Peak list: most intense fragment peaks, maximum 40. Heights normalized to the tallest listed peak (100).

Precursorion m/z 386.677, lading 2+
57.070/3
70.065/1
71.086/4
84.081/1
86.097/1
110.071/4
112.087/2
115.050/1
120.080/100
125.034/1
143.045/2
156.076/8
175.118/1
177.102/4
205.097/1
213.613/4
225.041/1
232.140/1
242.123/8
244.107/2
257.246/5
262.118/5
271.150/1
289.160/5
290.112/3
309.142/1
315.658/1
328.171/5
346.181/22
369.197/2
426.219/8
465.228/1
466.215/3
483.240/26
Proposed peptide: (fo)-GGFGGGRH
Confidence: 85%
Modifications: formylation on the N-terminus
Chemical formula: C32H45N13O10
Calculated monoisotopic mass: 771.3412 Da
Explained intensity: 79%
Backbone bonds with an ion: 5 of 7
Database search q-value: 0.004
Protein match: Putative RNA-binding protein RbpA (rbpA, A0A0K2GGK5)
Assigned peaks:
57.070/3 ?
70.065/1 ?
71.086/4 ?
84.081/1 ?
86.097/1 ?
110.071/4 imm. H
112.087/2 imm. R-NH3
115.050/1 a2
120.080/100 imm. F
125.034/1 b2-H2O
143.045/2 b2
156.076/8 y1
175.118/1 ?
177.102/4 internal GF-CO
205.097/1 internal GF
213.613/4 y4++
225.041/1 ?
232.140/1 ?
242.123/8 y5++
244.107/2 ?
257.246/5 ?
262.118/5 a3
271.150/1 internal GGR
289.160/5 ?
290.112/3 b3
309.142/1 b7++
315.658/1 y6++
328.171/5 internal GGGR
346.181/22 ?
369.197/2 y3
426.219/8 y4
465.228/1 ?
466.215/3 y5-NH3
483.240/26 y5

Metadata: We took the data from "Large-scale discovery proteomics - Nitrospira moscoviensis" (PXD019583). Biological source: Nitrospira moscoviensis. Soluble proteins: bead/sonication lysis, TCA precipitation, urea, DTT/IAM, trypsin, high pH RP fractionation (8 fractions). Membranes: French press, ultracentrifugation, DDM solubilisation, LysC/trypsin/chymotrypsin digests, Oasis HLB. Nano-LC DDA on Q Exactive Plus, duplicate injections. Protein digestion was performed with trypsin.